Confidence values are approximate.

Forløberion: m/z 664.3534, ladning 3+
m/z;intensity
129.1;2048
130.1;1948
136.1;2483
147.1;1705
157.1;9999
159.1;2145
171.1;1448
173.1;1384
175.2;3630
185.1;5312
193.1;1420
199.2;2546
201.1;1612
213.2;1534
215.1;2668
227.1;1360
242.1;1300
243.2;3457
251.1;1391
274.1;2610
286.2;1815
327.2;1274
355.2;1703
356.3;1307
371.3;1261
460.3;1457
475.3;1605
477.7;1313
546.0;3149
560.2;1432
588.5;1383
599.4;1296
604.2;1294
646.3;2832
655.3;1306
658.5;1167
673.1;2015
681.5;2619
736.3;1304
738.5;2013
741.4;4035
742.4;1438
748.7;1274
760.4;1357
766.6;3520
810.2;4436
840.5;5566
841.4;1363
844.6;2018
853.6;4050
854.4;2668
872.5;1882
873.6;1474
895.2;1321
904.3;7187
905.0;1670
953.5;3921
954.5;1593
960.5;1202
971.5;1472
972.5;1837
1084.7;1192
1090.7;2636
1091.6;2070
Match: ALTSSGLASLHLVHEWNR (prob. 99%)
Modifications: none
Mass error: -0.0 ppm
Intensity explained: 55%
Bond coverage: 13 of 17
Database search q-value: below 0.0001
Species: Mycolicibacterium smegmatis
Order not shown by the fragments: G6-L7, A8-L10, W16-N17
Identified fragments:
- 157.1: y1-H2O or a2
- 159.1: W immonium
- 175.2: y1
- 185.1: b2
- 286.2: b3
- 355.2: b4-H2O
- 371.3: y5²⁺
- 460.3: b5
- 475.3: y3
- 546.0: y8²⁺
- 604.2: y4
- 658.5: p-H2O³⁺
- 681.5: y11²⁺
- 741.4: y5
- 742.4: y5 13C
- 766.6: y13²⁺
- 810.2: y14²⁺
- 840.5: y6
- 841.4: y6 13C
- 853.6: y15²⁺
- 904.3: y16²⁺
- 953.5: y7
- 954.5: y7 13C
- 960.5: y17²⁺
- 1090.7: y8
- 1091.6: y8 13C

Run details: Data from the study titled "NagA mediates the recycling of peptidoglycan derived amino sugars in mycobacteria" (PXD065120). The sample was taken from Mycolicibacterium smegmatis. The sample: material: whole cells; medium: Middlebrook 7H9; time: mid-exponential phase (OD600 0.8); genotype: wild type. The digest was prepared with trypsin. Spectrometer: Orbitrap Fusion. Fragment masses are of low resolution, good to about 0.5 m/z.